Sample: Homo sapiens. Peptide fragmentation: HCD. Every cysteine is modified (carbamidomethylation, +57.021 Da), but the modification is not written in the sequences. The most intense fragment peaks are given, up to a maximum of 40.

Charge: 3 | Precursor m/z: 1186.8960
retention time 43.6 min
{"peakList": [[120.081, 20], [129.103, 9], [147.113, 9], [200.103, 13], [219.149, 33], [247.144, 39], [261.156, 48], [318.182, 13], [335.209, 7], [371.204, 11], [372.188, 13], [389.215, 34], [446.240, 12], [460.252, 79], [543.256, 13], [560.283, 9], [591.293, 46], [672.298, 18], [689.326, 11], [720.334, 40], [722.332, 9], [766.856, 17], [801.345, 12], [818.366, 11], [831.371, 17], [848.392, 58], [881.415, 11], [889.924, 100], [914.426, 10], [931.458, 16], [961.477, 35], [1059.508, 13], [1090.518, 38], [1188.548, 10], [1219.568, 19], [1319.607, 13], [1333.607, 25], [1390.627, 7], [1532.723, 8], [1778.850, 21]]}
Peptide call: (ac)-HHLEDCQYSQALKKVFAQNEEIQEMAQNK
Conf.: 90%
Modified residues: acetylation on the N-terminus
Error: -0.2 ppm
Organism: Homo sapiens
Neutral mass: 3557.666 Da
Ions assigned: 147.113 is y1 | 261.156 is y2 | 389.215 is y3 | 460.252 is y4 | 591.293 is y5 | 720.334 is y6 | 848.392 is y7 | 961.477 is y8 | 1090.518 is y9 | 1219.568 is y10 | 1333.607 is y11 | 766.856 is y13²⁺ | 1778.850 is y15 | 889.924 is y15²⁺ | 129.103 is y1-H2O | 371.204 is y3-H2O | 372.188 is y3-NH3 | 831.371 is y7-NH3 | 722.332 is y12-H2O²⁺ | 881.415 is y15-NH3²⁺ | 818.366 is b13-NH3²⁺ | 931.458 is b15-H2O²⁺ | 200.103 is internal QA | 219.149 is internal VF-CO | 247.144 is internal VF | 318.182 is internal VFA | 446.240 is internal VFAQ | 120.081 is Imm-F